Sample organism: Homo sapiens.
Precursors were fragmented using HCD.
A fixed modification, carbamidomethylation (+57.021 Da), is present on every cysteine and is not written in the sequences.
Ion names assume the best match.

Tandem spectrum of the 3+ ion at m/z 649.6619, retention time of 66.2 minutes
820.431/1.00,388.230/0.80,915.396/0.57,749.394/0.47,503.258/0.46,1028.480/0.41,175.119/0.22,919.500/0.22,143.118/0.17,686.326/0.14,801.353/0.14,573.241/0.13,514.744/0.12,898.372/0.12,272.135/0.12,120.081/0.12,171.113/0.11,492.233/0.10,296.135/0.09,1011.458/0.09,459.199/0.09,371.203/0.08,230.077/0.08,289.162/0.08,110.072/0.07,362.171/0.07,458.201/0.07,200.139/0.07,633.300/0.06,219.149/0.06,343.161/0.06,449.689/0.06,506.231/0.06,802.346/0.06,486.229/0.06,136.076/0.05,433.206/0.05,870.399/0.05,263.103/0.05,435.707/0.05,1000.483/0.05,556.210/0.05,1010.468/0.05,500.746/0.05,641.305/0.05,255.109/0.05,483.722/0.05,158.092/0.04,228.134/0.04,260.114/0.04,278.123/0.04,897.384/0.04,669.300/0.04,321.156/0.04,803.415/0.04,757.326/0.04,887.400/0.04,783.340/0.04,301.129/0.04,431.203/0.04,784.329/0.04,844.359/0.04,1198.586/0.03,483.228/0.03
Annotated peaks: 110.072 -> imm(H), 120.081 -> imm(F), 136.076 -> imm(Y), 143.118 -> internal-VA-CO, 158.092 -> y1-NH3, 171.113 -> internal-VA, 175.119 -> y1, 200.139 -> internal-NL-CO, 228.134 -> internal-NL, 230.077 -> internal-DN, 263.103 -> internal-FD, 272.135 -> y2-NH3, 278.123 -> b3-H2O, 289.162 -> y2, 296.135 -> b3, 301.129 -> internal-HY, 343.161 -> internal-NLD, 362.171 -> internal-VFD, 371.203 -> y3-NH3, 388.230 -> y3, 431.203 -> a4, 433.206 -> internal-AVFD, 449.689 -> b8-NH3++, 458.201 -> b8++, 459.199 -> b4, 486.229 -> y4-NH3, 503.258 -> y4, 506.231 -> b9-NH3++, 514.744 -> b9++, 556.210 -> b5-NH3, 573.241 -> b5, 633.300 -> y5-NH3, 669.300 -> b6-NH3, 686.326 -> b6, 749.394 -> y6, 783.340 -> b7-H2O, 784.329 -> b7-NH3, 801.353 -> b7, 820.431 -> y7, 887.400 -> a8, 897.384 -> b8-H2O, 898.372 -> b8-NH3, 915.396 -> b8, 919.500 -> y8, 1000.483 -> a9, 1010.468 -> b9-H2O, 1011.458 -> b9-NH3, 1028.480 -> b9, 1198.586 -> b11
Top hit: ASHYNLDNLVAVFDVNR (99%)
Modifications: none
Molecular formula: C86H131N25O27
Theoretical neutral mass: 1945.9646 Da
Bonds covered: 13 of 16
Source protein: Transketolase-like protein 2 (TKTL2, Q9H0I9)
Protein positions: 171-187